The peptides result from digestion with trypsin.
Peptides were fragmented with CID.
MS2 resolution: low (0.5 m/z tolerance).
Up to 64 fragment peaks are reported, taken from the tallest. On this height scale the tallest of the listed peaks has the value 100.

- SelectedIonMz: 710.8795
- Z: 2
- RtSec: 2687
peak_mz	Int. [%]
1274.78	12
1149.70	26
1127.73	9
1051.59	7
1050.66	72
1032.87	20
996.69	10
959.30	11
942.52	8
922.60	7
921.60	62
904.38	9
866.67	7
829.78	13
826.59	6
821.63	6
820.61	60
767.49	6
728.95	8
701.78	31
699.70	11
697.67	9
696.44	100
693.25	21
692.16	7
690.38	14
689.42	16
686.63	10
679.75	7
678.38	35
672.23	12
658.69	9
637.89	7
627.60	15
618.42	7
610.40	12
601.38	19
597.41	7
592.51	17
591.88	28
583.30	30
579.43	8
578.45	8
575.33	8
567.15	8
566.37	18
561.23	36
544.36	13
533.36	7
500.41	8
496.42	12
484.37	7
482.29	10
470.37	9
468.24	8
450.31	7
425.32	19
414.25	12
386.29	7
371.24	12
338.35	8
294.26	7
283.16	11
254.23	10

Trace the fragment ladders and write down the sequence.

The precursor's neutral mass is 1419.744 Da, given m/z 710.8795 and charge 2+.

y ladder (C-terminus first), start = water + proton (19.018):
y2 294.26: +275.24 = a mass that would fit C(+57.02) + D, or F + K/Q, or K/Q + M(+15.99)
y3 425.32: +131.06 = M
y4 496.42: +71.10 = A
y5 610.40: +113.98 = N
y7 820.61: +210.21 = a mass that would fit L/I + P
y8 921.60: +100.99 = T
y9 1050.66: +129.06 = E
y10 1149.70: +99.04 = V
Remainder from the last y ion to MH+: 271.05 = a mass that would fit D + R

b series, N-terminal residue first, counted from a proton (1.007):
b(n) 371.24: +370.23 = a stretch of undetermined residues
b(n) 500.41: +129.17 = E
b(n) 601.38: +100.97 = T
b(n) 996.69: +395.31 = a stretch of undetermined residues
b(n) 1127.73: +131.04 = M
b(n) 1274.78: +147.05 = F
From the last b ion to the whole peptide (MH+ - H2O): 127.96 = K/Q

The steps fix (271.05 Da)VET(210.21 Da)NAMF(K/Q), where a mass stands for residues that they leave open.

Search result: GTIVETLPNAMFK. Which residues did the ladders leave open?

271.05 Da is GTI, whose residues add up to 271.153.
210.21 Da is LP, whose residues add up to 210.137.
Total: 1419.743 Da calculated, 1419.744 Da from the precursor.

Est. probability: 99%
Peaks accounted for: y2 (294.26); y3 (425.32); y4 (496.42); y5 (610.40); y7 (820.61); y8 (921.60); y9 (1050.66); y10 (1149.70); y10²⁺ (575.33); b4 (371.24); b5 (500.41); b6 (601.38); b10 (996.69); b11 (1127.73); b12 (1274.78); y6-H2O (689.42); b3-H2O (254.23); b5-H2O (482.29); b6-H2O (583.30); b7-H2O (696.44); precursor-H2O²⁺ (701.78); y7 M+1 (821.63); y8 M+1 (922.60); y9 M+1 (1051.59)